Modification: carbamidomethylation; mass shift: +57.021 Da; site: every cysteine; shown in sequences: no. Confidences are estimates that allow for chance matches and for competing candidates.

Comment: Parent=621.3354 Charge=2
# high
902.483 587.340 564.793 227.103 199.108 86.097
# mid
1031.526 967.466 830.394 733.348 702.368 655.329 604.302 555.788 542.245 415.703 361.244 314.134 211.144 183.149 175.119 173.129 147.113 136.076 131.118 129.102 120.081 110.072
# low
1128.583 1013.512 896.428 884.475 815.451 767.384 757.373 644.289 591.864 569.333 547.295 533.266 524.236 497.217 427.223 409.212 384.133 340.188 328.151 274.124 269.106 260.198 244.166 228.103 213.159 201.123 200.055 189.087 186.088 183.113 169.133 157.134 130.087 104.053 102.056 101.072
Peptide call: LPESLDPETLK
Probability: 99%
Mods: none
Calculated monoisotopic mass: 1240.6551 Da
Error: +0.9 ppm
Intensity explained: 70%
Bonds covered: 9 of 10
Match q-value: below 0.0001
Protein's organism: Myxococcus xanthus
Identified fragments: 86.097 Imm-L/I | 102.056 Imm-E | 129.102 y1-H2O+ | 130.087 y1-NH3+ | 147.113 y1+ | 173.129 internal SL-CO | 183.113 internal SL-H2O | 183.149 a2+ | 199.108 internal PE-CO | 201.123 internal SL | 211.144 b2+ | 227.103 internal PE | 260.198 y2+ | 314.134 internal PES | 328.151 internal PET | 340.188 b3+ | 361.244 y3+ | 409.212 b4-H2O+ | 427.223 b4+ | 542.245 internal PESLD | 555.788 y10-H2O++ | 564.793 y10++ | 569.333 y5-H2O+ | 587.340 y5+ | 655.329 b6+ | 702.368 y6+ | 815.451 y7+ | 884.475 y8-H2O+ | 902.483 y8+ | 1013.512 y9-H2O+ | 1031.526 y9+ | 1128.583 y10+

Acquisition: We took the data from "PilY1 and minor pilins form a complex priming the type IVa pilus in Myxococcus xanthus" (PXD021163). Derived from Myxococcus xanthus DK 1622. The sample: strain: DK1622 derivative. Digestion protease: trypsin. Tandem mass spectra were obtained on Q Exactive.